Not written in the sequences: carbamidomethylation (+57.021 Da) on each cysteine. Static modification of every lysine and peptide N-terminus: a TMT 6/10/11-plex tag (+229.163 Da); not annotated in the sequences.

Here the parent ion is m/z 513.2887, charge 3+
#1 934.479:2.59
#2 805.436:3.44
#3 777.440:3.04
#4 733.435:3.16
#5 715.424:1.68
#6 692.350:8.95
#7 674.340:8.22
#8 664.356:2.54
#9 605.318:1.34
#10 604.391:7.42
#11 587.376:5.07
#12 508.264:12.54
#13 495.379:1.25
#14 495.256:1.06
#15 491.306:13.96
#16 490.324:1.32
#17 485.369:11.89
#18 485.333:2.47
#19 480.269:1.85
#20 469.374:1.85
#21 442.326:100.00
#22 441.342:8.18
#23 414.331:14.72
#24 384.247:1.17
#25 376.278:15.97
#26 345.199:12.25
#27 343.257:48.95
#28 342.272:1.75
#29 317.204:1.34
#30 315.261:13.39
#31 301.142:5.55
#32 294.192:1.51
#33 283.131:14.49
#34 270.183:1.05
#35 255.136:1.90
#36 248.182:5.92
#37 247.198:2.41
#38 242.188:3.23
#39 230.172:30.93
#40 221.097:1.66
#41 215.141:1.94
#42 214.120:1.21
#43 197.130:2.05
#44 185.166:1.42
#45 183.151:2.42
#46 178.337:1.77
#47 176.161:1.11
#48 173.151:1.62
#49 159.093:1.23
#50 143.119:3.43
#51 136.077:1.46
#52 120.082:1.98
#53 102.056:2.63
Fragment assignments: 376.28 y1, 491.31 y2, 604.39 y3, 733.44 y4, 345.20 b1, 508.26 b2, 605.32 b3, 692.35 b4, 805.44 b5, 934.48 b6, 715.42 y4-H2O, 674.34 b4-H2O, 317.20 a1, 480.27 a2, 664.36 a4, 777.44 a5, 102.06 immonium E, 136.08 immonium Y, 230.17 tag ion
Leading candidate: N(deam)YPSLELDK
Confidence: almost certain
PTMs: deamidation on N1
Chemical formula: C64[13C]8H114N12[15N]2O22
Explained intensity: 33%
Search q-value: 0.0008

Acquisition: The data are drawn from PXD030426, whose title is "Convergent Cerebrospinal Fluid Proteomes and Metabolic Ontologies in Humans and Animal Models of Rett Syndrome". Species in the dataset: Homo sapiens and Rattus norvegicus. The study compares proteomes of wild type and Mecp2 knockout rat cortex, hippocampus and cerebrospinal fluid at postnatal day 25, cerebrospinal fluid of Rett syndrome patients before and after recombinant IGF-1 treatment, and LUHMES neurons carrying Mecp2 knockout or disease-associated point mutations. Tissue and cell samples were TMT-labelled; cerebrospinal fluid was measured label-free. Only two TMT pooled runs are deposited here. The proteins had been digested by trypsin. Instrument: Orbitrap Fusion Lumos; fragmentation: HCD.